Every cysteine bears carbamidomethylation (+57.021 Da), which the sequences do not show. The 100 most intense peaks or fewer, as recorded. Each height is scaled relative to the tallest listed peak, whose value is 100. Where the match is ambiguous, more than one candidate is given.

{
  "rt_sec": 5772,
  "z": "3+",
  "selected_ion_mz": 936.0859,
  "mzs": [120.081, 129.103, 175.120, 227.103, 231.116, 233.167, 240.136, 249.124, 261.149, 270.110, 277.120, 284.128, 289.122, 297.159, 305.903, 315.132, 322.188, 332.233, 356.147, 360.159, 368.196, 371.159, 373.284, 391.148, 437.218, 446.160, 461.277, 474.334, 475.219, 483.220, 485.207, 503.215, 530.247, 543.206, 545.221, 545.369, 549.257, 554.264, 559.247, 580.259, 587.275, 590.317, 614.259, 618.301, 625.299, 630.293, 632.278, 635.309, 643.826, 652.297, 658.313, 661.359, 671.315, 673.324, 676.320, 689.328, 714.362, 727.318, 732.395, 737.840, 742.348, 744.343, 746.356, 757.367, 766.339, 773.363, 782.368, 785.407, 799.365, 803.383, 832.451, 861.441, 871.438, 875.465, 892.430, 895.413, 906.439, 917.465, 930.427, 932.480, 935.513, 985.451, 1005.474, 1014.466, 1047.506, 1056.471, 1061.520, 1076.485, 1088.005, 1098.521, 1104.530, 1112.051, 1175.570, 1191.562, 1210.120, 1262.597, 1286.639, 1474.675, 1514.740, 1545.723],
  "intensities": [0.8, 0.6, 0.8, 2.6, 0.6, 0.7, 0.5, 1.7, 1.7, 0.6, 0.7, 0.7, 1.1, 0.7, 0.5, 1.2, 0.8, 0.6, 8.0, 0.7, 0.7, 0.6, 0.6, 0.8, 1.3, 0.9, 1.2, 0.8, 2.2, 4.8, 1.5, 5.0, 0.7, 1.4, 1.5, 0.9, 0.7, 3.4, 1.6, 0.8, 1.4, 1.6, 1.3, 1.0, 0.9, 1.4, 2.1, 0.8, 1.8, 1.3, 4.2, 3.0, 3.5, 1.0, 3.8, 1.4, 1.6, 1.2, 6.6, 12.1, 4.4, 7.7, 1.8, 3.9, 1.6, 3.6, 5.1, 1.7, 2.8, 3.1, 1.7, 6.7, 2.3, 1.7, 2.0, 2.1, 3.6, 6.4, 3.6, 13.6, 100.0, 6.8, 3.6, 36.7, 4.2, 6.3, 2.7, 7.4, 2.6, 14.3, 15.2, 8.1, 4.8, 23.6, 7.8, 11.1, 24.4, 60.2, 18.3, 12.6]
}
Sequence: EFPEEFPAAGADAPDASGDAEAAEEGKK, probability 99%
Modifications: none
Chemical formula: C120H176N30O48
Calculated mass: 2805.2253 Da
Bond coverage: 18 of 27
Organism: Toxoplasma gondii
Neutral mass: 2805.236 Da
Assignments:
332.233  y3
461.277  y4
590.317  y5
661.359  y6
732.395  y7
861.441  y8
932.480  y9
1047.506  y10
1104.530  y11
1191.562  y12
1262.597  y13
1474.675  y15
737.840  y15++
1545.723  y16
773.363  y16++
930.427  y20++
1014.466  y22++
1088.005  y23++
277.120  b2
503.215  b4
129.103  y1-H2O
587.275  y12-H2O++
1005.474  y22-H2O++
485.207  b4-H2O
614.259  b5-H2O
249.124  a2
227.103  internal-PE
240.136  internal-PAA
284.128  internal-DAP
297.159  internal-PAAG
315.132  internal-AGAD
356.147  internal-PEE
368.196  internal-PAAGA
371.159  internal-PDAS
671.315  internal-PEEFPA
120.081  imm F

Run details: The study's record names Homo sapiens and Toxoplasma gondii RH. Sample conditions: strain: RH AP2XII-1 mAID / AP2XI-2 mAID; material: infected human foreskin fibroblast cells; genotype: AP2XII-1 and AP2XI-2 conditional double knockdown (auxin-inducible degron); treatment: indole-3-acetic acid (AP2 depletion); time: 48 h; medium: DMEM with 10% fetal bovine serum. The protease used was trypsin. The instrument used was Q Exactive HF.